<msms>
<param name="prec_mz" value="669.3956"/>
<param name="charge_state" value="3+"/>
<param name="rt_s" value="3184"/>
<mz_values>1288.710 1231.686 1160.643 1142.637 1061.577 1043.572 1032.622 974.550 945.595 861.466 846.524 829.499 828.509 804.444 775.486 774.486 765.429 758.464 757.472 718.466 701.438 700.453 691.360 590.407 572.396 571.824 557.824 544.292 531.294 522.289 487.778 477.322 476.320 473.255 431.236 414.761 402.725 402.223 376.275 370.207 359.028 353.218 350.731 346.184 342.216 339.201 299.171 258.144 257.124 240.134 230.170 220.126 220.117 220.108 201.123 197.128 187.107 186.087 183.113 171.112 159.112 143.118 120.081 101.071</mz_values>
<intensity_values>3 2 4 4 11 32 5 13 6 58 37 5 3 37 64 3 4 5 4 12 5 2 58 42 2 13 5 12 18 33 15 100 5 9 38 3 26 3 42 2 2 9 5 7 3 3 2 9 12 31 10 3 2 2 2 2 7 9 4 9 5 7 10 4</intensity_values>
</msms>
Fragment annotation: 376.28 = y1 +K[TMT6plex], 477.32 = y2 +T, 590.41 = y3 +L, 718.47 = y4 +Q, 775.49 = y5 +G, 846.52 = y6 +A, 945.60 = y7 +V, 1032.62 = y8 +S, 473.26 = b3 +[TMT6plex]-GAD, 544.29 = b4 +A, 691.36 = b5 +F, 804.44 = b6 +L, 861.47 = b7 +G, 974.55 = b8 +L, 1061.58 = b9 +S, 1160.64 = b10 +V, 1231.69 = b11 +A, 1288.71 = b12 +G, 572.40 = y3-H2O, 700.45 = y4-H2O, 701.44 = y4-NH3, 350.73 = y4-H2O²⁺, 757.47 = y5-H2O, 758.46 = y5-NH3, 828.51 = y6-H2O, 829.50 = y6-NH3, 414.76 = y6-H2O²⁺, 1043.57 = b9-H2O, 1142.64 = b10-H2O, 143.12 = int. LG-CO, 159.11 = int. SV-CO, 171.11 = int. LG, 183.11 = int. LS-H2O, 186.09 = int. GQ, 187.11 = int. SV, 201.12 = int. LS, 240.13 = int. GLS-H2O, 257.12 = int. AGQ, 258.14 = int. GLS, 299.17 = int. GQL, 370.21 = int. AGQL, 101.07 = imm Q, 120.08 = imm F, 230.17 = intact tag
Best hit: [TMT6plex]-GADAFLGLSVAGQLTK[TMT6plex] 99%
Measured neutral mass: 2005.165 Da | Residues the ladder does not order: G1-D3

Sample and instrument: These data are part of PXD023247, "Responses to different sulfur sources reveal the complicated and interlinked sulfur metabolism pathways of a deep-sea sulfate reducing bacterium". Sample source (organism): Oceanidesulfovibrio marinus. Sample conditions: run type: fraction series; strain: CS1; material: cells. Digested with trypsin. Instrument and fragmentation method: Q Exactive Plus, HCD.